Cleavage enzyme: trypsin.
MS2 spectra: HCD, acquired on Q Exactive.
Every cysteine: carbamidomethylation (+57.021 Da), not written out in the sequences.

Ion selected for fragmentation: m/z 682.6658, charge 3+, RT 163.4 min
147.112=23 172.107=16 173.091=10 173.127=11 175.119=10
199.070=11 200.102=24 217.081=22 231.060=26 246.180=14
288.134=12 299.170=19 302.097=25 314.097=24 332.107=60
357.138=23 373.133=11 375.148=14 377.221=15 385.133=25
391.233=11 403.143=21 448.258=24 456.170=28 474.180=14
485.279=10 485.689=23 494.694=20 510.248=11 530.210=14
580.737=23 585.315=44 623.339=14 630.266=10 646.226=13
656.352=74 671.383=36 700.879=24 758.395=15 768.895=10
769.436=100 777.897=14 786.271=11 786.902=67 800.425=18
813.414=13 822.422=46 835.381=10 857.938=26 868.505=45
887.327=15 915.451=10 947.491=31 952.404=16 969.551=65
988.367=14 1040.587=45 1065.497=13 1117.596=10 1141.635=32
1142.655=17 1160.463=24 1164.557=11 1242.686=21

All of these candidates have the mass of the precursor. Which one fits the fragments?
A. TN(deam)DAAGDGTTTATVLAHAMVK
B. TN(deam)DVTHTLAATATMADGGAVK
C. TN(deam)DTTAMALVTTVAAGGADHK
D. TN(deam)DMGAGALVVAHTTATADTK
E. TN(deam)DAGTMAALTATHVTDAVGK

The peptide is TN(deam)DAAGDGTTTATVLAHAMVK (A). Matched b and y ions per candidate: 25 for A, 6 for B, 6 for C, 5 for D and 7 for E.

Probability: 98%
Annotation: 147.11 y(1), 173.09 internal TA, 199.07 b(2)-H2O, 200.10 internal AAG, 217.08 b(2), 231.06 internal N(deam)D, 246.18 y(2), 302.10 internal N(deam)DA, 314.10 b(3)-H2O, 332.11 b(3), 373.13 internal N(deam)DAA, 375.15 a(4), 377.22 y(3), 385.13 b(4)-H2O, 403.14 b(4), 448.26 y(4), 456.17 b(5)-H2O, 474.18 b(5), 485.28 y(9)++, 585.32 y(5), 646.23 b(7), 656.35 y(6), 700.88 y(14)++, 758.40 y(15)++, 769.44 y(7), 777.90 y(16)-H2O++, 786.90 y(16)++, 813.41 y(17)-H2O++, 822.42 y(17)++, 835.38 b(18)++, 857.94 y(18)++, 868.51 y(8), 887.33 b(10)-H2O, 915.45 y(19)++, 969.55 y(9), 1040.59 y(10), 1141.64 y(11), 1160.46 b(13)-H2O, 1242.69 y(12)